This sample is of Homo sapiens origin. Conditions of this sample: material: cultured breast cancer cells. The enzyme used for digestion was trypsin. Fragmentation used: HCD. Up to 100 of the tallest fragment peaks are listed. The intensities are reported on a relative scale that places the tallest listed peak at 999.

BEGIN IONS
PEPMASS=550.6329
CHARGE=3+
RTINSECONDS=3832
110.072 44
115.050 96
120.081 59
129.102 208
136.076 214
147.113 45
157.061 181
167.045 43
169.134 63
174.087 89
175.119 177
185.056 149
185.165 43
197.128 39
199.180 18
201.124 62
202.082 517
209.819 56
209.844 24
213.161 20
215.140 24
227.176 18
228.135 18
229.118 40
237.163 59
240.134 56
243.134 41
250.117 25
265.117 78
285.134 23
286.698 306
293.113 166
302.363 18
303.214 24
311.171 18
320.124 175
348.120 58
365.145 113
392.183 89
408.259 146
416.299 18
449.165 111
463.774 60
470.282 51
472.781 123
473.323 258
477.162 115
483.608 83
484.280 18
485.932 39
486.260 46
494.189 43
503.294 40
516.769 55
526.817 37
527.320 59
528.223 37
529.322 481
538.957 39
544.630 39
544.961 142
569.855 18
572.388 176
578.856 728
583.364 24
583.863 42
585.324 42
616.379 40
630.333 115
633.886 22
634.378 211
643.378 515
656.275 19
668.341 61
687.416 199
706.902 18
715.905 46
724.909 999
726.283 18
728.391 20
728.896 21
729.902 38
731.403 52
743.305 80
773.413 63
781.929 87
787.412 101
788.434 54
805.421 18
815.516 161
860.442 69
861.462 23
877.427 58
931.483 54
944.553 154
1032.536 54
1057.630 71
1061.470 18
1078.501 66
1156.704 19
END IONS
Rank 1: SNYEVLEKDVGLKR
Reliability: 0.99
Theoretical neutral mass: 1648.8784 Da
Precursor mass error: -0.9 ppm
Explained intensity: 73%
Source protein: Focal adhesion kinase 1 (PTK2, Q05397)
Position in protein: 192-205
Species: Homo sapiens
Observed mass: 1648.877 Da
Residues whose order the peaks leave open: none
Explained peaks: 175.119 -> y1, 303.214 -> y2, 416.299 -> y3, 473.323 -> y4, 237.163 -> y4^2, 572.388 -> y5, 286.698 -> y5^2, 687.416 -> y6, 815.516 -> y7, 408.259 -> y7^2, 944.553 -> y8, 472.781 -> y8^2, 1057.630 -> y9, 529.322 -> y9^2, 1156.704 -> y10, 578.856 -> y10^2, 643.378 -> y11^2, 724.909 -> y12^2, 483.608 -> y12^3, 781.929 -> y13^2, 202.082 -> b2, 365.145 -> b3, 494.189 -> b4, 1078.501 -> b9, 463.774 -> y8-18^2, 569.855 -> y10-18^2, 634.378 -> y11-18^2, 715.905 -> y12-18^2, 773.413 -> y13-17^2, 185.056 -> b2-17, 348.120 -> b3-17, 477.162 -> b4-17, 1061.470 -> b9-17, 174.087 -> a2, 544.630 -> p-18^3, 544.961 -> p-17^3, 185.165 -> internal VL-28, 201.124 -> internal EV-28, 213.161 -> internal VL, 215.140 -> internal LE-28, 229.118 -> internal EV, 243.134 -> internal LE, 265.117 -> internal YE-28, 293.113 -> internal YE, 392.183 -> internal YEV, 486.260 -> internal LEKD, 136.076 -> Imm-Y